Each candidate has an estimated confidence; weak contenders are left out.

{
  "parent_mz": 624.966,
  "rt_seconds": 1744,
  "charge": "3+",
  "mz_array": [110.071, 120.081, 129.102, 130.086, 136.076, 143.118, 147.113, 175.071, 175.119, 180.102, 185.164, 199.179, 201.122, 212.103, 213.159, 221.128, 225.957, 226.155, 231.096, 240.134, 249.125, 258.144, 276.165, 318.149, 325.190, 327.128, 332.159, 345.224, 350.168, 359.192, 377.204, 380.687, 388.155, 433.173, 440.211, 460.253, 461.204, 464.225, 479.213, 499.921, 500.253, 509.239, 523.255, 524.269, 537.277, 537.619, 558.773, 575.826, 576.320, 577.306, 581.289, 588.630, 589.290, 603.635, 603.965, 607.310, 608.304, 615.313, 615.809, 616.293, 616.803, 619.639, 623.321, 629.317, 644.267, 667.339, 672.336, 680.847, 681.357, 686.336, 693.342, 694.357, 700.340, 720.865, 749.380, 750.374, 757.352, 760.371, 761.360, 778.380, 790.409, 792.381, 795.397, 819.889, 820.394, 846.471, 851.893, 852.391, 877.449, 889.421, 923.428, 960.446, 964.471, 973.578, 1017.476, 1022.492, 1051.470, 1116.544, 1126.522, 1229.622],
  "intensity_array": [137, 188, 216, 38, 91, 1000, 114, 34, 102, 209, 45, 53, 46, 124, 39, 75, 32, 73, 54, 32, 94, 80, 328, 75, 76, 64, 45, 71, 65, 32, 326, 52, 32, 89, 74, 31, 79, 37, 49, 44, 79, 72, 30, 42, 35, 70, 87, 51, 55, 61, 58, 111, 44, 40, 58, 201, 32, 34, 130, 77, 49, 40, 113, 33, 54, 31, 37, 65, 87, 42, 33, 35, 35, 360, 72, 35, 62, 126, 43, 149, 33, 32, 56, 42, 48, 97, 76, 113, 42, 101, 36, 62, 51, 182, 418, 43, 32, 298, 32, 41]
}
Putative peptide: (+57.02)-IM(+15.99)DPNIVGAEHYDVAR
Reliability: probable
Mods: carbamidomethylation on the N-terminus and oxidation on M2
Theoretical neutral mass: 1871.8836 Da
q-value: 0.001
Measured neutral mass: 1871.876 Da
Stretches of unproven order: V14-A15
Interpreted peaks: imm. H 110.071 | imm. Y 136.076 | a1 143.118 | y1 175.119 | int IV-CO 185.164 | int PN 212.103 | int IV 213.159 | b2 318.149 | int DPN 327.128 | y3 345.224 | y6(2+) 380.687 | b3 433.173 | int DPNI 440.211 | y4 460.253 | y9(2+) 509.239 | y10(2+) 558.773 | parent-CH4SO(3+) 603.635 | parent-CH4SO(3+) isotope 603.965 | y11(2+) 615.313 | y5 623.321 | b5 644.267 | y12(2+) 672.336 | y13(2+) 720.865 | b6 757.352 | y6 760.371 | y14(2+) 778.380 | y15-CH4SO(2+) 819.889 | y15-CH4SO(2+) isotope 820.394 | y15(2+) 851.893 | y15(2+) isotope 852.391 | y7 889.421 | y8 960.446 | y9 1017.476 | y10 1116.544 | y11 1229.622

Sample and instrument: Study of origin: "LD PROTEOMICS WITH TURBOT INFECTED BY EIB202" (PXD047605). The material is from Scophthalmus maximus. Recorded for this sample: material: liver lipid droplets; time: 48 hours post-injection; treatment: PBS injection (control). Proteins were digested with trypsin. The mass spectrometer used was Q Exactive HF, with HCD as the fragmentation method.